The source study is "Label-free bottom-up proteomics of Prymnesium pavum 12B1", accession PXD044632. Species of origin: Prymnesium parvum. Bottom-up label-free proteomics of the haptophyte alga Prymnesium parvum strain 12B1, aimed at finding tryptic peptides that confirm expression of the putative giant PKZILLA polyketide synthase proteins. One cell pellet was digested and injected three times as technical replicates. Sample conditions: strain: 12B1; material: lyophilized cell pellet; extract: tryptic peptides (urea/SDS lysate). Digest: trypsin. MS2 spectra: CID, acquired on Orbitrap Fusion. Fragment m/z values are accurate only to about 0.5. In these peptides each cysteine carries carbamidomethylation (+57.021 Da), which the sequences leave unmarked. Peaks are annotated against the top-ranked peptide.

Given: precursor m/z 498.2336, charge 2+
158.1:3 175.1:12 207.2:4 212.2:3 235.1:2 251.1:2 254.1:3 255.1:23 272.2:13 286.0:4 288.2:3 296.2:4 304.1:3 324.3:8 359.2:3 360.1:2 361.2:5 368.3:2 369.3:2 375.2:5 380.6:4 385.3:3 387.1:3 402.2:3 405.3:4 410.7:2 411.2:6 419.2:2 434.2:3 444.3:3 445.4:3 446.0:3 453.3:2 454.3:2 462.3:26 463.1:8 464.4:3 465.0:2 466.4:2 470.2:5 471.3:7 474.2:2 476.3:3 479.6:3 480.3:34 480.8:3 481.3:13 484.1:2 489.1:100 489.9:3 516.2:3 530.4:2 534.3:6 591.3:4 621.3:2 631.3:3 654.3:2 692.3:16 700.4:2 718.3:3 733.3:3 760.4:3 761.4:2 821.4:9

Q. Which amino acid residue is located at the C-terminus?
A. Arginine, R.

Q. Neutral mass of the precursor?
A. 994.453 Da, from (m/z − 1.00728) × 2.

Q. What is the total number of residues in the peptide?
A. The peptide has 9 residues.

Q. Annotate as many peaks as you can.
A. y2 288.2, y3 375.2, y4 462.3, y5 591.3, y6 692.3, y7 821.4, b3 304.1, b4 405.3, b5 534.3, b6 621.3, y4-H2O 444.3, b4-H2O 387.1, b5-H2O 516.2, b2 or y1 175.1, precursor-H2O²⁺ 489.1, y4 M+1 463.1

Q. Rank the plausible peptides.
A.
  SSETESSLR | almost certain

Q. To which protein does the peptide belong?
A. Uncharacterized protein (AB1Y20_023639, A0AB34JE98), residues 25 to 33.